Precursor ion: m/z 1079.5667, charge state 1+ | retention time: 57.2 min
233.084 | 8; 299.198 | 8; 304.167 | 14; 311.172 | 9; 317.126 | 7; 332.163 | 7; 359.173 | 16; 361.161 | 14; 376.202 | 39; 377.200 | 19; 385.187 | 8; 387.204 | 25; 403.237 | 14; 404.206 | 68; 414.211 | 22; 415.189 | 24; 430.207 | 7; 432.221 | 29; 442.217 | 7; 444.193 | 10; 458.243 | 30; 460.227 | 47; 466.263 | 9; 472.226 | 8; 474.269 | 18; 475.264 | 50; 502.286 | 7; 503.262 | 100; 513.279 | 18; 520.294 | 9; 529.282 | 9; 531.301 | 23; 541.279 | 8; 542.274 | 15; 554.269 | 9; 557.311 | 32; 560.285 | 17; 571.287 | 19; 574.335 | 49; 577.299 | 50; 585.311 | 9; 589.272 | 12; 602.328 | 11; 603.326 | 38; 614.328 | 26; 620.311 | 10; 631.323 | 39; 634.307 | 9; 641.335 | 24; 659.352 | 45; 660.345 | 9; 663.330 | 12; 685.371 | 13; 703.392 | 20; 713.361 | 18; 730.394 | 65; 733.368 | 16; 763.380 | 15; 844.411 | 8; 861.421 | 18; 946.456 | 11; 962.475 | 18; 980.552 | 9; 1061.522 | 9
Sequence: AQGFVVGAMTV
Certainty: firm, 99%
Monoisotopic mass: 1078.5481 Da
Explained intensity: 45%
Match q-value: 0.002
Organism: Homo sapiens
Order taken from the database: A1-V5
Fragment assignments:
233.084 | 8 "unassigned"; 299.198 | 8 "unassigned"; 304.167 | 14 "int GFV"; 311.172 | 9 "unassigned"; 317.126 | 7 "unassigned"; 332.163 | 7 "y3-H2O"; 359.173 | 16 "int VGAM"; 361.161 | 14 "unassigned"; 376.202 | 39 "unassigned"; 377.200 | 19 "unassigned"; 385.187 | 8 "unassigned"; 387.204 | 25 "unassigned"; 403.237 | 14 "int GFVV"; 404.206 | 68 "unassigned"; 414.211 | 22 "unassigned"; 415.189 | 24 "unassigned"; 430.207 | 7 "unassigned"; 432.221 | 29 "int QGFV"; 442.217 | 7 "unassigned"; 444.193 | 10 "unassigned"; 458.243 | 30 "unassigned"; 460.227 | 47 "y5-H2O"; 466.263 | 9 "unassigned"; 472.226 | 8 "unassigned"; 474.269 | 18 "unassigned"; 475.264 | 50 "a5"; 502.286 | 7 "unassigned"; 503.262 | 100 "b5"; 513.279 | 18 "unassigned"; 520.294 | 9 "unassigned"; 529.282 | 9 "unassigned"; 531.301 | 23 "unassigned"; 541.279 | 8 "unassigned"; 542.274 | 15 "unassigned"; 554.269 | 9 "unassigned"; 557.311 | 32 "unassigned"; 560.285 | 17 "unassigned"; 571.287 | 19 "unassigned"; 574.335 | 49 "a6"; 577.299 | 50 "y6"; 585.311 | 9 "b6-NH3"; 589.272 | 12 "unassigned"; 602.328 | 11 "b6"; 603.326 | 38 "unassigned"; 614.328 | 26 "unassigned"; 620.311 | 10 "unassigned"; 631.323 | 39 "unassigned"; 634.307 | 9 "unassigned"; 641.335 | 24 "b7-H2O"; 659.352 | 45 "b7"; 660.345 | 9 "b7 iso1"; 663.330 | 12 "unassigned"; 685.371 | 13 "unassigned"; 703.392 | 20 "unassigned"; 713.361 | 18 "b8-NH3"; 730.394 | 65 "b8"; 733.368 | 16 "unassigned"; 763.380 | 15 "unassigned"; 844.411 | 8 "b9-NH3"; 861.421 | 18 "b9"; 946.456 | 11 "unassigned"; 962.475 | 18 "b10"; 980.552 | 9 "unassigned"; 1061.522 | 9 "prec-H2O"

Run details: The material is from Homo sapiens. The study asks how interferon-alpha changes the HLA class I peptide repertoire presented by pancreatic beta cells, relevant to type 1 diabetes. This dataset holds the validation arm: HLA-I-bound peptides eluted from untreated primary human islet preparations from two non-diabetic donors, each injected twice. The workflow contained no protease digestion step. Recorded on timsTOF SCP.